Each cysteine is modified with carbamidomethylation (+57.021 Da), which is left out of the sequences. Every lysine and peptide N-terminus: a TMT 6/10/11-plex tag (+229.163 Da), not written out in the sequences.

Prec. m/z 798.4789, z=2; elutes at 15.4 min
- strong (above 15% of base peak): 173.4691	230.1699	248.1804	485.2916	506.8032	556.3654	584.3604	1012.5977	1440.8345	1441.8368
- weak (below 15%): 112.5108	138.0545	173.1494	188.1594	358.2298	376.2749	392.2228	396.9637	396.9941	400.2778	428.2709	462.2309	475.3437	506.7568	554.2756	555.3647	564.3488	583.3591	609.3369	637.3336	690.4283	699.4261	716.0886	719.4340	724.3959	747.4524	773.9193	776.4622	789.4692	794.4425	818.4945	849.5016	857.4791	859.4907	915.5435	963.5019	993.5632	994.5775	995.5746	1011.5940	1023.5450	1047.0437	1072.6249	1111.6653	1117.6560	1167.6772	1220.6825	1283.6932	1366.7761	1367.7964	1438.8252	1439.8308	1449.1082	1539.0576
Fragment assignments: 376.27: y1 +K, 475.34: y2 +V, 690.43: y4 +SQ, 747.45: y5 +G, 818.49: y6 +A, 915.54: y7 +P, 1012.60: y8 +P, 506.80: y8++, 1111.67: y9 +V, 428.27: b2 +PT, 485.29: b3 +G, 584.36: b4 +V, 849.50: b7 +PPA, 993.56: b9 +GS, 1220.68: b11 +QV, 995.57: y8-NH3, 400.28: a2, 556.37: a4, 789.47: precursor-H2O++, 230.17: whole tag
Candidate: PTGVPPAGSQVK
Assignment confidence: 99%
Modified residues: only the fixed ones
Elemental formula: C66[13C]8H124N16[15N]2O20
Error: -1.0 ppm
Matched intensity: 59%
Bonds covered: 10 of 11
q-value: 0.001
Source protein: Bys1 family protein (CTHT_0027570, G0S763)
Position in protein: 129-140
Order taken from the database: P1-T2

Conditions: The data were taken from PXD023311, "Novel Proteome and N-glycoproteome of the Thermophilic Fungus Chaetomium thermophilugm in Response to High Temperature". The material is from Thermochaetoides thermophila. Sample conditions: strain: CGMCC 3.17990; material: mycelium; medium: CCM medium; time: 3 days growth; temperature: 30, 50 and 55 °C mixed in one TMT set; fraction: 15. Cleavage enzyme: trypsin. Peptides were fragmented with HCD and the spectra were recorded on Q Exactive Plus.